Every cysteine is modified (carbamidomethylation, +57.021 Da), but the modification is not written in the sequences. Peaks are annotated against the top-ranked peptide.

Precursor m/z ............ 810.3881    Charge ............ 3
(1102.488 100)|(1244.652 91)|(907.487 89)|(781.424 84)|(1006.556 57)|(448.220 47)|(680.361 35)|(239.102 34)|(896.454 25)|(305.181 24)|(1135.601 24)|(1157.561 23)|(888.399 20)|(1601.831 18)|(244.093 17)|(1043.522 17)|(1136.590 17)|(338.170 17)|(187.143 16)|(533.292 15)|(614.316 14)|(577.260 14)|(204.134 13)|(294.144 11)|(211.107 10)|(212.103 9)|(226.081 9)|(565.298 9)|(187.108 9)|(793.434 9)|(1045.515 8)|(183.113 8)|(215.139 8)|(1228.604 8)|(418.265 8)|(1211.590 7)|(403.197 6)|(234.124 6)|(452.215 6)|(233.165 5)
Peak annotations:
ion	m/z
b10	1102.49
y6	781.42
y7	896.45
y9	1157.56
b8	888.40
y8	1043.52
y3 2+	204.13
y10	1228.60
y10-NH3	1211.59
First choice: TN[Deamidated]GVKEEEVDVANFDPNYFLK, 85%; alternatively something else, 15%
Mods: deamidation on N2; Elemental formula: C109H161N25O38; Error: -0.4 ppm; Intensity explained: 31%; Backbone bonds with an ion: 8 of 20; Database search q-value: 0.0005; Taxon: Flavobacterium johnsoniae; Precursor neutral mass: 2428.142 Da

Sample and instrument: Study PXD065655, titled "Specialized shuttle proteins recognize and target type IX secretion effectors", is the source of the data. The sample is from Flavobacterium johnsoniae. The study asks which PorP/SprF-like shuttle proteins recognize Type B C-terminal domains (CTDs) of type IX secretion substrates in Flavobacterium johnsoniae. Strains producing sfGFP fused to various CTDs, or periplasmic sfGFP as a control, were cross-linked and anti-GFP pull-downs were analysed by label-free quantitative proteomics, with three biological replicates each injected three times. Enzyme used for proteolysis: trypsin. The data come from Q Exactive Plus. These are deconvoluted peaks, so an ion of higher charge, the precursor included, can appear at its 1+ m/z.